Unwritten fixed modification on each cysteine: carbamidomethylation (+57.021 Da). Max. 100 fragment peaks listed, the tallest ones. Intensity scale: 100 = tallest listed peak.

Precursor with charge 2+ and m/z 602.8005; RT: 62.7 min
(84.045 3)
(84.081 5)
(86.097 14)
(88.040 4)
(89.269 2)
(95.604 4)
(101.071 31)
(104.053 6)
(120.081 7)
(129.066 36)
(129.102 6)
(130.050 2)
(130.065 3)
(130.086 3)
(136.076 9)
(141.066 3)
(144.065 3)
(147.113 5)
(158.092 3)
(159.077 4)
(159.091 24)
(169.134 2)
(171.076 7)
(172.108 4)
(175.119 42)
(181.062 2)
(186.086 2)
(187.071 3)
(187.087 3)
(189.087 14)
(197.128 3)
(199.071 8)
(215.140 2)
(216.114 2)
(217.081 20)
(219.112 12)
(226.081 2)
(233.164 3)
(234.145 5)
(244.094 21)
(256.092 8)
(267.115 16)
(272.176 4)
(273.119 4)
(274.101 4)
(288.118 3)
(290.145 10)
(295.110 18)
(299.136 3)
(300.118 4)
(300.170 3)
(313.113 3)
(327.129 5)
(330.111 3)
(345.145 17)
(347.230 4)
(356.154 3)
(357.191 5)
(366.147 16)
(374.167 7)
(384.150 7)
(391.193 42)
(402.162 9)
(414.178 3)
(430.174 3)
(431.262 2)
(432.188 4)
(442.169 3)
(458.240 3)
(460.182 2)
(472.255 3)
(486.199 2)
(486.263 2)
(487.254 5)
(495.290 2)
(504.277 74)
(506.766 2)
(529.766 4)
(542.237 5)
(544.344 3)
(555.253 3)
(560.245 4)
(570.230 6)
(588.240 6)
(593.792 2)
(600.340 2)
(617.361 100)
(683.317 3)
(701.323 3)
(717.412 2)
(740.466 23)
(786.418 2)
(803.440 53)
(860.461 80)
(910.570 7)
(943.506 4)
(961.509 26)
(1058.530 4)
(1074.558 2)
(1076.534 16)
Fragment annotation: 175.119 [y1]; 290.145 [y2]; 391.193 [y3]; 504.277 [y4]; 617.361 [y5]; 803.440 [y6]; 860.461 [y7]; 961.509 [y8]; 1076.534 [y9]; 129.066 [b2]; 244.094 [b3]; 402.162 [b5]; 588.240 [b6]; 701.323 [b7]; 158.092 [y1-NH3]; 273.119 [y2-NH3]; 374.167 [y3-NH3]; 486.263 [y4-H2O]; 487.254 [y4-NH3]; 600.340 [y5-NH3]; 786.418 [y6-NH3]; 943.506 [y8-H2O]; 472.255 [y8-H2O²⁺]; 1058.530 [y9-H2O]; 529.766 [y9-H2O²⁺]; 226.081 [b3-H2O]; 327.129 [b4-H2O]; 384.150 [b5-H2O]; 570.230 [b6-H2O]; 683.317 [b7-H2O]; 101.071 [a2]; 560.245 [a6]; 593.792 [precursor-H2O²⁺]; 141.066 [internal-TG-H2O]; 159.077 [internal-TG]; 187.071 [internal-AD]; 189.087 [internal-DT-CO]; 197.128 [internal-LT-H2O]; 199.071 [internal-DT-H2O]; 215.140 [internal-LT]; 217.081 [internal-DT]; 256.092 [internal-DTG-H2O]; 272.176 [internal-WL-CO]; 274.101 [internal-DTG]; 288.118 [internal-ADT]; 300.170 [internal-WL]; 357.191 [internal-GWL]; 458.240 [internal-TGWL]; 460.182 [internal-DTGW]; 86.097 [immonium L/I]; 88.040 [immonium D]; 159.091 [immonium W]
Proposed sequence: GADTGWLLTDR, probability 99%
PTMs: none; Calculated mass: 1203.5884 Da; Precursor mass error: -1.6 ppm; Bonds covered: 9 of 10; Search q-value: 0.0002; From protein: Protein FixA (etfB, D8DYC5); Taxon: Segatella baroniae; Neutral mass: 1203.586 Da; Residues the ladder does not order: G1-A2

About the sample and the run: Sample from Segatella baroniae B14. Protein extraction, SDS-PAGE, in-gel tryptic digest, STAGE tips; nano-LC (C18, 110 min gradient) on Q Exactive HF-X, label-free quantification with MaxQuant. Digestion: trypsin. Fragmentation method: HCD.